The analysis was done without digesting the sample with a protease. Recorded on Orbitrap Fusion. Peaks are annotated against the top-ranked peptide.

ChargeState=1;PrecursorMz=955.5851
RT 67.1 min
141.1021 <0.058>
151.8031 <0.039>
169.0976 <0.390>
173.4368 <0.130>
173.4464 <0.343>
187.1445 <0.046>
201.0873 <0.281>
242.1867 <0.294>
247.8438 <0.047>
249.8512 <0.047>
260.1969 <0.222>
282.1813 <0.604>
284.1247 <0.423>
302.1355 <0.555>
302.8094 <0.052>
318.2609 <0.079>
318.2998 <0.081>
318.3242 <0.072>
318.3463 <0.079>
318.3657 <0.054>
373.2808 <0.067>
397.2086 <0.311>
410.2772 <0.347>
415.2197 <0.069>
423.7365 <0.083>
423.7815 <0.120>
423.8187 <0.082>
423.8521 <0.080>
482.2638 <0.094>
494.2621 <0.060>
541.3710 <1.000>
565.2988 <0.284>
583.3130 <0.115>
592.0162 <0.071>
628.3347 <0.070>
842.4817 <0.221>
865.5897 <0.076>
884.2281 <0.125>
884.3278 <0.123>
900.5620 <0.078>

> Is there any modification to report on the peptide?
No, none.

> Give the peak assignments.
y2 260.1969
y3 373.2808
y5 541.3710
b2 201.0873
b3 302.1355
b4 415.2197
b6 583.3130
y2-H2O 242.1867
b4-H2O 397.2086
b5-H2O 494.2621
b6-H2O 565.2988
internal PA-CO 141.1021
internal PA 169.0976
internal LPA 282.1813
internal PALK 410.2772

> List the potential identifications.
{"AETLPALKI": 0.99}

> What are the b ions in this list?
b2, b3, b4 and b6.

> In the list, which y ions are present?
y2, y3 and y5.